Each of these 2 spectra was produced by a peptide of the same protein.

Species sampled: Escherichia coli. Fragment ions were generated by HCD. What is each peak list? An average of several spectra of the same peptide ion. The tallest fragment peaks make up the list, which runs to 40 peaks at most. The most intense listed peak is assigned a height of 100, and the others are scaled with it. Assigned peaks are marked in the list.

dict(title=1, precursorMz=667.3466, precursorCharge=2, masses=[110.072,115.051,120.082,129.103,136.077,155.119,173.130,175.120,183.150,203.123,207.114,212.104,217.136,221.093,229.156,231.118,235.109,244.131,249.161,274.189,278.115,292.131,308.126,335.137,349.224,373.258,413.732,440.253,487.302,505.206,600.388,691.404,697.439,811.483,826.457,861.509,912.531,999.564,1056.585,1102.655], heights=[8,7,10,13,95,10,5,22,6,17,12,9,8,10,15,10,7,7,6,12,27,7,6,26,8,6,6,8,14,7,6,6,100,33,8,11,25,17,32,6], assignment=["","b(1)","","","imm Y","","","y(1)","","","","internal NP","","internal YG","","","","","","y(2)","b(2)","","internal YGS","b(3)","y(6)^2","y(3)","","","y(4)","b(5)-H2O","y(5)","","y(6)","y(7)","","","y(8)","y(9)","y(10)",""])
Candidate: [+43.0058]-AYGSTNPINVVR - very strong, 99%

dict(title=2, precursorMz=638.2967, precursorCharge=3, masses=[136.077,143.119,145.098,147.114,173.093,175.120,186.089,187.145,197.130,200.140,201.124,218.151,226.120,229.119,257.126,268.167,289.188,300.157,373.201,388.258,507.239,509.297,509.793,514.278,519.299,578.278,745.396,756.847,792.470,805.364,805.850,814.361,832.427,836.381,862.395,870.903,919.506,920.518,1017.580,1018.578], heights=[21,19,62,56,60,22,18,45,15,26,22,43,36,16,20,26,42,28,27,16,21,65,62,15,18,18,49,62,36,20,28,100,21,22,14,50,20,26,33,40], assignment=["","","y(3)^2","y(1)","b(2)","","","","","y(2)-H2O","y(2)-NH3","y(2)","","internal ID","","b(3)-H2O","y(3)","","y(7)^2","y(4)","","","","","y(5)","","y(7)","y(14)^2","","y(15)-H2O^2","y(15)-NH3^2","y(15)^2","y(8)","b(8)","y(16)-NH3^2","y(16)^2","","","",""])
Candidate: ATIDGLENMNSPEMVAAK, carrying a sodium ion in place of a proton (+21.982 Da) at an undetermined site - very strong, 99%

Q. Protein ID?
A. Small ribosomal subunit protein uS5 (rpsE, P0A7W1).

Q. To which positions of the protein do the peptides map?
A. AYGSTNPINVVR (127-138), ATIDGLENMNSPEMVAAK (139-156).

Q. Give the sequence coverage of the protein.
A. They cover 18% of the protein, 30 of its 167 residues.